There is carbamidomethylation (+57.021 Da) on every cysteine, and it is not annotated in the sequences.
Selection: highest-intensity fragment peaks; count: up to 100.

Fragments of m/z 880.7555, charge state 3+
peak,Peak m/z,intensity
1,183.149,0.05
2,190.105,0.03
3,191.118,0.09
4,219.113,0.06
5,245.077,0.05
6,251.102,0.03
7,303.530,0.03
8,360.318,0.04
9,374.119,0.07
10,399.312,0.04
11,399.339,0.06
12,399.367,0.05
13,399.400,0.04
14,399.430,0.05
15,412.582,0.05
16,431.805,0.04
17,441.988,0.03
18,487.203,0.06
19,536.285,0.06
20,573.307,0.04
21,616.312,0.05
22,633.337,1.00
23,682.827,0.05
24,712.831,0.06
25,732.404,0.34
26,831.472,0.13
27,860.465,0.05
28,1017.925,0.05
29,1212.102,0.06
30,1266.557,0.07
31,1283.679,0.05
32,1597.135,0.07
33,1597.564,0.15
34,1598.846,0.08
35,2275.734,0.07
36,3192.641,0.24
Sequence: AFYPLLSTDMFNMDYVVPPTYR
Probability correct: 60%
Runners-up: -
Peak annotations: y4 536.285 | y5 633.337 | y6 732.404 | y7 831.472 | b2 219.113 | y5-NH3 616.312 | a2 191.118

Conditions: Species of origin: Schistosoma mansoni. Conditions of this sample: material: esophageal fragment; time: adult, 45 days after mouse infection. Protein cleavage by trypsin.